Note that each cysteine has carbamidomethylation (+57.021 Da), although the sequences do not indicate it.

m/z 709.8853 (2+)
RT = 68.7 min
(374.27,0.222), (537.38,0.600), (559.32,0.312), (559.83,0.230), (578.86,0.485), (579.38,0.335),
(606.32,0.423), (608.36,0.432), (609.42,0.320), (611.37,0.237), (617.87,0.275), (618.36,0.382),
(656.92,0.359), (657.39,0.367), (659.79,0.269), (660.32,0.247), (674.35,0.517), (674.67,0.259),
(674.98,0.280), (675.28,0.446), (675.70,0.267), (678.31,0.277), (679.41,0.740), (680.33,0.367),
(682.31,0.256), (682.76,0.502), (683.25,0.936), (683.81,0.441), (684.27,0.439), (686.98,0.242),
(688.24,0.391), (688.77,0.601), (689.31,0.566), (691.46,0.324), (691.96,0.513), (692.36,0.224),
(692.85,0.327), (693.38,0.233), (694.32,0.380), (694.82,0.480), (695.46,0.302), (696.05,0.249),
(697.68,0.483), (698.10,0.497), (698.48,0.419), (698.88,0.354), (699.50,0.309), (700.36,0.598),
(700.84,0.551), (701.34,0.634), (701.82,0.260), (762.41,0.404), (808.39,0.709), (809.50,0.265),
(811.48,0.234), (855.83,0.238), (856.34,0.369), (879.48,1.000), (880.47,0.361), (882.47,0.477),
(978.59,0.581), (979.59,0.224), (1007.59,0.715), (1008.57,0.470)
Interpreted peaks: 374.27 -> y3 +NIK; 537.38 -> y4 +Y; 608.36 -> y5 +A; 679.41 -> y6 +A; 808.39 -> y7 +E; 879.48 -> y8 +A; 1007.59 -> y9 +Q; 617.87 -> y11^2+ +VQ; 611.37 -> b6; 811.48 -> b8 +EA; 882.47 -> b9 +A; 700.84 -> prec-H2O^2+; 680.33 -> y6 iso1; 809.50 -> y7 iso1; 880.47 -> y8 iso1; 1008.57 -> y9 iso1
Candidate peptides: {"LAVQQAEAAYNIK": 0.99}
Modified residues: none; Monoisotopic mass: 1417.7565 Da; Mass error: -0.3 ppm; Explained intensity: 29%; Bonds covered: 8 of 12; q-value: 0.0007; Neutral mass: 1417.756 Da; Residues the ladder does not order: L1-A2, V3-Q4, N11-K13

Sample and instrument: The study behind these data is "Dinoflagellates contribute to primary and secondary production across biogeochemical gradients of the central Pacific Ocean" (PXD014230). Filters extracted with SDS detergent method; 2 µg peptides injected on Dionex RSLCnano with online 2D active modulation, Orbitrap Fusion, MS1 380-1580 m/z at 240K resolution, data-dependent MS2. The sample: organism: marine plankton community; material: particulate biomass on filter; setting: 600 m depth; station: 5. Digestion of the proteins employed trypsin. Instrument of acquisition: Orbitrap Fusion. Fragments were measured at unit resolution, so match them within 0.5 m/z.